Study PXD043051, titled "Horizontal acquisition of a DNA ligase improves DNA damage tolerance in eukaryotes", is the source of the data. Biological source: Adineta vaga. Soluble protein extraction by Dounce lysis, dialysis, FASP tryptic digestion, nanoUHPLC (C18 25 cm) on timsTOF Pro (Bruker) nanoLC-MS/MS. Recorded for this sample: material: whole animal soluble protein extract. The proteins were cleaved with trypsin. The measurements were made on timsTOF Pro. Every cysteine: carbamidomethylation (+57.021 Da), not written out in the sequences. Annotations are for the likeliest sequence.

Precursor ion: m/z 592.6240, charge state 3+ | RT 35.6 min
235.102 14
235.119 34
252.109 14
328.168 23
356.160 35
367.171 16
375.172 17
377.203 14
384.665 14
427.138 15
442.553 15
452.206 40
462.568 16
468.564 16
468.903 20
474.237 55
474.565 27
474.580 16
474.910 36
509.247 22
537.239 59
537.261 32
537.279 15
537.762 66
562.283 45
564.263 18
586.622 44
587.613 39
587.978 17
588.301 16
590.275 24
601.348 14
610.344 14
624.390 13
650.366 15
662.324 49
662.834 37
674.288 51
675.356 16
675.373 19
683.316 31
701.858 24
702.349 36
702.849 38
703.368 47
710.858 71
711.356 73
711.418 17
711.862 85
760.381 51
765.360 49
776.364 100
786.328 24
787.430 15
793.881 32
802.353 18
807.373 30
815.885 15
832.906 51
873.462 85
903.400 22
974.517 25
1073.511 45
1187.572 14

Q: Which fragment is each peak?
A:
377.203: y_3
537.239: y_4
674.288: y_5
802.353: y_6
903.400: y_7
452.206: y_7++
1073.511: y_9
537.261: y_9++
662.324: y_11++
710.858: y_12++
474.237: y_12+++
832.906: y_14++
356.160: b_3
590.275: b_5
703.368: b_6
760.381: b_7
873.462: b_8
974.517: b_9
701.858: y_12-H2O++
702.349: y_12-NH3++
328.168: a_3
562.283: a_5
586.622: p-H2O+++
235.119: PH internal
367.171: TQH internal
427.138: HCE internal
702.849: y_12-NH3++ iso1
711.356: y_12++ iso1
711.862: y_12++ iso2

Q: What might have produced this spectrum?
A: [Glu->pyro-Glu]-EMLPHIGITQHCETK, 0.85